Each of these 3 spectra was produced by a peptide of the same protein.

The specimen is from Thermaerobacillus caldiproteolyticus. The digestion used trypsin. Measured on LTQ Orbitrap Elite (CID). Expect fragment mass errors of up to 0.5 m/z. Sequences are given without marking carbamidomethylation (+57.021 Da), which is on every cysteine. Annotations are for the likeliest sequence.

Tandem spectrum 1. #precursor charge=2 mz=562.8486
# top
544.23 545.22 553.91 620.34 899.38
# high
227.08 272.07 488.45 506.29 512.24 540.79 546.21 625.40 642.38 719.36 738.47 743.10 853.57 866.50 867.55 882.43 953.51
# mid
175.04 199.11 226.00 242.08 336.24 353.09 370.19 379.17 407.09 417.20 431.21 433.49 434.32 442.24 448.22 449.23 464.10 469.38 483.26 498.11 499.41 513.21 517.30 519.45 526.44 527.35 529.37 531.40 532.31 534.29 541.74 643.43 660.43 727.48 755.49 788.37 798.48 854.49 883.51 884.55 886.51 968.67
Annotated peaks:
mz,ion
175.04,y1
242.08,b2
272.07,y2
353.09,b3-NH3
370.19,b3
442.24,y7^2
483.26,b4
506.29,y8^2
529.37,y4
553.91,p-H2O^2
625.40,y5-NH3
642.38,y5
643.43,y5 M+1
738.47,y6-NH3
755.49,y6
853.57,b7
854.49,b7 M+1
Peptide call: LQQILTRPR (99%)

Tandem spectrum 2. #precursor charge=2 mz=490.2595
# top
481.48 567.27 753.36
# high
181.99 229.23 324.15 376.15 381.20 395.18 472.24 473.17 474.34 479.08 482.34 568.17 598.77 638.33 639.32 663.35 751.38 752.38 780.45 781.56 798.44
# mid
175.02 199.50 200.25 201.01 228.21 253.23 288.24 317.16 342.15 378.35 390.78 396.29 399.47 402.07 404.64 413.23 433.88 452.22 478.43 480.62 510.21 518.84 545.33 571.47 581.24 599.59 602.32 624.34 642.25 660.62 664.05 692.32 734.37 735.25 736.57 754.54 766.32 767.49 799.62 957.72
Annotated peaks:
mz,ion
181.99,y1
229.23,b2
253.23,y2
324.15,b3-H2O
342.15,b3
376.15,y7^2
381.20,y3
395.18,b4-H2O
396.29,b4-H2O M+1
413.23,b4
452.22,b5-H2O
481.48,p-H2O^2
510.21,y4
567.27,y5
568.17,y5 M+1
581.24,b6-H2O
638.33,y6
639.32,y6 M+1
734.37,y7-NH3
751.38,y7
752.38,y7 M+1
780.45,b8-H2O
781.56,b8-H2O M+1
798.44,b8
799.62,b8 M+1
Peptide call: EVLAGEKAY (99%)

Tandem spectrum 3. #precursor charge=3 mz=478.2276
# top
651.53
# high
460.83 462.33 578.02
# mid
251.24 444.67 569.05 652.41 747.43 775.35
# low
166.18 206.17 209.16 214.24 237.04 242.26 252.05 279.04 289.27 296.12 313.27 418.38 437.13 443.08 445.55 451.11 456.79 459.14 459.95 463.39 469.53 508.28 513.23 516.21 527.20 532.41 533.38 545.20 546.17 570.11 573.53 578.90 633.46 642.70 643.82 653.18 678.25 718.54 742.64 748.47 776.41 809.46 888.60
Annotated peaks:
mz,ion
251.24,a2
279.04,b2
444.67,y8^2
513.23,y9^2
532.41,y5
533.38,y5 M+1
545.20,b4
546.17,b4 M+1
569.05,y10-H2O^2
578.02,y10^2
651.53,y11^2
718.54,y6
775.35,y7
776.41,y7 M+1
Peptide call: MFEHLGWNEAAK (99%)

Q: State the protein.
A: Isocitrate dehydrogenase [NADP] (HNR31_000536, A0A7V9Z4B3).

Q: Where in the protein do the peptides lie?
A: EVLAGEKAY (60-68), LQQILTRPR (290-298), MFEHLGWNEAAK (369-380).

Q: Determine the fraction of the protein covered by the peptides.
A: The sequence coverage is 30 of 424 residues, equal to 7%.